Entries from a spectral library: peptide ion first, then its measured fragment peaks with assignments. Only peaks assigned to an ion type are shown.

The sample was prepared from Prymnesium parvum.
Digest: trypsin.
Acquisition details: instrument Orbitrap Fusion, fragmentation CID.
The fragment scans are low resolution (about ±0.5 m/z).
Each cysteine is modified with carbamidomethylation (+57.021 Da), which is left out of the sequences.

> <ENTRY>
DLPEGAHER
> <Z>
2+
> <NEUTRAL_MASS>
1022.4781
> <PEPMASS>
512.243
m/z,Int.,annotation
175.12,0.03,y1
201.17,0.12,a2
212.12,0.02,b2-NH3
229.08,0.04,b2
304.25,0.03,y2
398.24,1.00,y7^2
441.26,0.03,y3
454.73,0.10,y8^2
455.26,0.05,b4
494.28,0.16,b5-H2O or y4-H2O
503.73,0.36,p-H2O^2
569.29,0.05,y5
795.40,0.27,y7
796.43,0.11,y7 13C
Probability: 0.99

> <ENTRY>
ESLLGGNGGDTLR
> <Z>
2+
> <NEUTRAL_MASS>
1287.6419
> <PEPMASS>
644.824
m/z,Int.,annotation
199.13,0.05,b2-H2O
217.03,0.04,b2
288.18,0.05,y2
312.15,0.19,b3-H2O
330.17,0.18,b3
389.26,0.07,y3
425.29,0.14,b4-H2O
443.28,0.14,b4
480.24,0.11,y10^2
482.18,0.04,b5-H2O
500.22,0.06,b5
504.17,0.04,y4
543.29,0.04,y5-H2O
561.19,0.05,y5
618.33,0.28,y6
635.78,0.24,p-H2O^2
710.38,0.04,b8-H2O
732.35,0.10,y7
733.21,0.04,y7 13C
789.37,0.21,y8
829.46,0.08,y9-NH3
846.44,1.00,y9
847.36,0.31,y9 13C
900.34,0.04,b10
959.45,0.19,y10
960.46,0.09,y10 13C
1097.43,0.04,b12-NH3
Probability: 0.99

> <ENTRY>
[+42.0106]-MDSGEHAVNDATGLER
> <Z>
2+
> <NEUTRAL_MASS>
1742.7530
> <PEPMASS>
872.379
m/z,Int.,annotation
304.14,0.08,y2
415.20,0.08,b4-H2O
456.27,0.10,y4-H2O
474.35,0.12,y4
575.39,0.12,y5
591.82,0.21,y11^2
628.52,0.08,y6-H2O
646.38,1.00,y6
656.39,0.12,y12^2
671.33,0.14,a6
681.34,0.05,b6-H2O
684.81,0.07,y13^2
699.28,0.52,b6
728.29,0.66,y14^2
742.28,0.04,a7
743.43,0.06,y7-H2O
761.44,0.25,y7
770.35,0.81,b7
785.78,0.16,y15^2 or b15^2
841.36,0.14,a8
857.43,0.06,y8-H2O
863.42,0.50,p-H2O^2
875.36,0.15,y8
974.50,0.80,y9
1045.57,0.91,y10
1098.40,0.48,b10
1169.40,0.07,b11
1182.61,0.29,y11
1252.43,0.07,b12-H2O
1270.48,0.08,b12
1569.67,0.10,b15
Probability: 0.99

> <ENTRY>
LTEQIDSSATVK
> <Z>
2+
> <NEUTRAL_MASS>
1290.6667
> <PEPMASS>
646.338
m/z,Int.,annotation
215.12,0.15,b2
246.15,0.11,y2
326.19,0.15,b3-H2O
344.27,0.11,b3
347.19,0.08,y3
418.35,0.08,y4
454.18,0.13,b4-H2O
472.21,0.26,b4
505.47,0.18,y5
539.49,0.09,y10^2
568.34,0.10,b5-NH3
585.39,0.42,b5
586.41,0.10,b5 13C
592.39,0.43,y6
593.35,0.11,y6 13C
637.36,0.76,p-H2O^2
700.47,0.16,b6
707.44,1.00,y7
708.39,0.35,y7 13C
820.46,0.53,y8
821.39,0.12,y8 13C
948.54,0.47,y9
949.51,0.21,y9 13C
1077.54,0.42,y10
1078.67,0.12,y10 13C
1145.49,0.10,b11
Probability: 0.99